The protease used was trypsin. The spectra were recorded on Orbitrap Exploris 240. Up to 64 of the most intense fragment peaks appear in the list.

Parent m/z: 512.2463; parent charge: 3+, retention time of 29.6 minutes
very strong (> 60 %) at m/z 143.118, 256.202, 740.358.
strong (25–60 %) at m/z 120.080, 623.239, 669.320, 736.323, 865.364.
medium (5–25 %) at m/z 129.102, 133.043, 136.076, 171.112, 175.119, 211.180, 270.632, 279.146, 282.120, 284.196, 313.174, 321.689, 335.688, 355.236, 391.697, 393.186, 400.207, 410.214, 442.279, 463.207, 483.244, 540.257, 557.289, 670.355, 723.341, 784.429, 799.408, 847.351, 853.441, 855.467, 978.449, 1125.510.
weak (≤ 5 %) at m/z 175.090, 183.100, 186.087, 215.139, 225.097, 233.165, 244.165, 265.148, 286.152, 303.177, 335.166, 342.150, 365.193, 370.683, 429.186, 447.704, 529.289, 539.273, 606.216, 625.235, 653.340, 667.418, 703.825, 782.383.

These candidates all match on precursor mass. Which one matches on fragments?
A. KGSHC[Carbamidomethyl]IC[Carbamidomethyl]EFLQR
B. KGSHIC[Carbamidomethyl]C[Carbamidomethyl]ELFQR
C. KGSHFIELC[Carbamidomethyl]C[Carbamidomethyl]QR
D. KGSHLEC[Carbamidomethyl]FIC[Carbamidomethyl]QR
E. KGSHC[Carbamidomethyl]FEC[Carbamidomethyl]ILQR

Candidate C: KGSHFIELC[Carbamidomethyl]C[Carbamidomethyl]QR. b and y ion matches: 6 for A, 5 for B, 15 for C, 6 for D and 6 for E.

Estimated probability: 99%
Annotation: y1 at 175.119 | y2 at 303.177 | y3 at 463.207 | y4 at 623.239 | y5 at 736.323 | y6 at 865.364 | y7 at 978.449 | y8 at 1125.510 | y11²⁺ at 703.825 | b4 at 410.214 | b5 at 557.289 | b5²⁺ at 279.146 | b6²⁺ at 335.688 | b7 at 799.408 | b7²⁺ at 400.207 | y2-NH3 at 286.152 | y4-NH3 at 606.216 | y6-H2O at 847.351 | b4-NH3 at 393.186 | b5-H2O at 539.273 | b5-NH3 at 540.257 | b5-NH3²⁺ at 270.632 | b6-NH3 at 653.340 | b7-NH3 at 782.383 | b7-NH3²⁺ at 391.697 | a5 at 529.289 | int. GSH at 282.120 | int. GSHF at 429.186 | immonium F at 120.080 | immonium C(cam) at 133.043